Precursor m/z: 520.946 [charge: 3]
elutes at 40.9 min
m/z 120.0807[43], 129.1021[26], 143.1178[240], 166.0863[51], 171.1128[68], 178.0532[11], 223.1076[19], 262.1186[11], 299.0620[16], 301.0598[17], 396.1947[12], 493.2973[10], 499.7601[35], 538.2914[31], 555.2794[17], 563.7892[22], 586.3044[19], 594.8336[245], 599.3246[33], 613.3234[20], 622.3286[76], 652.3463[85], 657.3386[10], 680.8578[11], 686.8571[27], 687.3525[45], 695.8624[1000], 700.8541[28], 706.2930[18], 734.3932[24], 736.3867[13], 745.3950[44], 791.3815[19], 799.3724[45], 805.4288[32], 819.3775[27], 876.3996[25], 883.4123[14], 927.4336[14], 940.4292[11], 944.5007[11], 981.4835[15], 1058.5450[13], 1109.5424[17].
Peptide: AVSDLNRAGQRQVF [99%]
Modifications: none | Molecular formula: C66H109N23O21 | Monoisotopic mass: 1559.8168 Da | Explained intensity: 77% | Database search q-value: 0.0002 | Protein: Pyruvate carboxylase, mitochondrial (PC, P11498) | Order not fixed by the main ion series: N6-R7, G9-V13
Annotated peaks:
- imm. F, 120.0807
- a2+, 143.1178
- y1+, 166.0863
- b2+, 171.1128
- y9++, 538.2914
- y10++, 594.8336
- y11++, 652.3463
- y12-H2O++, 686.8571
- y12-NH3++, 687.3525
- y12++, 695.8624
- y6+, 734.3932
- y13-H2O++, 736.3867
- y13++, 745.3950
- y7+, 805.4288
- y8-NH3+, 944.5007
- y9-NH3+, 1058.5450

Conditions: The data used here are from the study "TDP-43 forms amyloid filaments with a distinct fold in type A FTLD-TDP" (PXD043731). Biological source: Homo sapiens. The protein sample was treated with chymotrypsin for digestion. Which instrument and fragmentation? Orbitrap Eclipse and HCD.